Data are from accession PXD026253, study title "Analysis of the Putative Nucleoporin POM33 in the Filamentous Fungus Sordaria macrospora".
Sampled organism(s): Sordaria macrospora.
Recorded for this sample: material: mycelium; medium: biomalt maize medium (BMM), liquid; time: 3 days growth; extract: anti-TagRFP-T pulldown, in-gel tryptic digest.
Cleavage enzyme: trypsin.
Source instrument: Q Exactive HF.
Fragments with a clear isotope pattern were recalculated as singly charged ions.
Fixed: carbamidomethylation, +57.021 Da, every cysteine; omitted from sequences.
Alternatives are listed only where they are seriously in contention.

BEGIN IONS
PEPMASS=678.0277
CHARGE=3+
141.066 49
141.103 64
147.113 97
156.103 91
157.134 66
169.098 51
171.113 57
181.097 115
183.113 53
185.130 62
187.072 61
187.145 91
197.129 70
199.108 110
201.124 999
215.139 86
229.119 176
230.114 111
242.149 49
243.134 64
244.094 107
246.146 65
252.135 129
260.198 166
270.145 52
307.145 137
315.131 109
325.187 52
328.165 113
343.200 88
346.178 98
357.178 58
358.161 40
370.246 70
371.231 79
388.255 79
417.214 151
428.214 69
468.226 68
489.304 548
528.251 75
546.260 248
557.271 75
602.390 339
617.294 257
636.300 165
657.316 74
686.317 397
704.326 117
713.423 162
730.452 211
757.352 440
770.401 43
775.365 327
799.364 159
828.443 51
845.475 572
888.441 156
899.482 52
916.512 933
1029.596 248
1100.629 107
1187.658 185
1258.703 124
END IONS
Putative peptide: DIPTFAEASAIADQITQLK, 99%
Elemental formula: C90H146N22O31; Mass error: +4.3 ppm; Backbone bonds with an ion: 13 of 18; Protein match: ATP synthase subunit gamma (SMACR_04615, A0A8S9A2K9); Location: 159-177; Residues whose order the peaks leave open: D1-I2, P3-E7
Assigned peaks:
- 147.113: y1
- 157.134: int AI-CO
- 171.113: int PT-CO
- 181.097: int PT-H2O
- 185.130: int AI
- 187.072: int AD
- 187.145: int IT-CO
- 197.129: int IT-H2O
- 199.108: int PT
- 201.124: a2
- 215.139: int IT
- 229.119: b2
- 230.114: int TQ
- 242.149: int QI
- 244.094: int DQ
- 260.198: y2
- 315.131: int ADQ
- 325.187: int QIT-H2O
- 328.165: int PTF-H2O
- 343.200: int QIT
- 346.178: int PTF
- 357.178: int DQI
- 370.246: y3-H2O
- 371.231: y3-NH3
- 388.255: y3
- 417.214: int PTFA
- 428.214: int IADQ
- 489.304: y4
- 546.260: int PTFAE
- 602.390: y5
- 617.294: int PTFAEA
- 713.423: y6-NH3
- 730.452: y6
- 828.443: y7-NH3
- 845.475: y7
- 899.482: y8-NH3
- 916.512: y8
- 1029.596: y9
- 1100.629: y10
- 1187.658: y11
- 1258.703: y12